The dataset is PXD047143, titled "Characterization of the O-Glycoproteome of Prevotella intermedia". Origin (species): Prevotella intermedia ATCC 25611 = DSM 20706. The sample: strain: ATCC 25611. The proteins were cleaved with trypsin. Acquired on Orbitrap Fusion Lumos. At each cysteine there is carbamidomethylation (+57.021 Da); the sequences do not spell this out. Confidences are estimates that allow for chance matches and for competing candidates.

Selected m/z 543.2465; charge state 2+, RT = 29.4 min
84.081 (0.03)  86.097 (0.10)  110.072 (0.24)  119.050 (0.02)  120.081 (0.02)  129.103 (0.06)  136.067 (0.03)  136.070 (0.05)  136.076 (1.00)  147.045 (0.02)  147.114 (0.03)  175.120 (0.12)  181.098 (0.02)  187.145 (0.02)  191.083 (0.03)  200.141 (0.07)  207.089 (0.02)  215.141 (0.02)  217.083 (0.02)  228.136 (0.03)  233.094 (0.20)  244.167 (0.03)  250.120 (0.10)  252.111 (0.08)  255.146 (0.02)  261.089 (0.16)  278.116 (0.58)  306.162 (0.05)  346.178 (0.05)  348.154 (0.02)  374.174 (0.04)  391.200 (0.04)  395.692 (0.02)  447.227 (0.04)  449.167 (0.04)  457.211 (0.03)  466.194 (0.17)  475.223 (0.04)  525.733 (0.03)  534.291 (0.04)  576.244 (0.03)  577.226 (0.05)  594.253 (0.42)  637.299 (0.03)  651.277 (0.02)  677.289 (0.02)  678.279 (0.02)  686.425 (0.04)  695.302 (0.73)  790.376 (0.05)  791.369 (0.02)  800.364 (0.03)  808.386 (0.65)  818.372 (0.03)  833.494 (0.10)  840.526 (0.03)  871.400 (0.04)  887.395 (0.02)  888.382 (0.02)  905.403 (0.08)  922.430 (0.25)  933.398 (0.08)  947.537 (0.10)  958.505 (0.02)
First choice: YNLTQCMR - 99%
Modified residues: only the fixed ones | Calculated mass: 1084.4794 Da | Precursor error: -0.9 ppm | Matched intensity: 74% | Bonds covered: 7 of 7 | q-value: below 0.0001 | Neutral mass: 1084.478 Da | Order not fixed by the main ion series: none
Interpreted peaks: 86.097 [L/I immonium], 136.076 [Y immonium], 175.120 [y1], 187.145 [internal LT-CO], 200.141 [internal NL-CO], 215.141 [internal LT], 228.136 [internal NL], 250.120 [a2], 261.089 [b2-NH3], 278.116 [b2], 306.162 [y2], 348.154 [y5++], 374.174 [b3-NH3], 391.200 [b3], 395.692 [y6-H2O++], 449.167 [y3-NH3], 466.194 [y3], 475.223 [b4-NH3], 576.244 [y4-H2O], 577.226 [y4-NH3], 594.253 [y4], 677.289 [y5-H2O], 678.279 [y5-NH3], 695.302 [y5], 790.376 [y6-H2O], 808.386 [y6], 905.403 [y7-NH3], 922.430 [y7]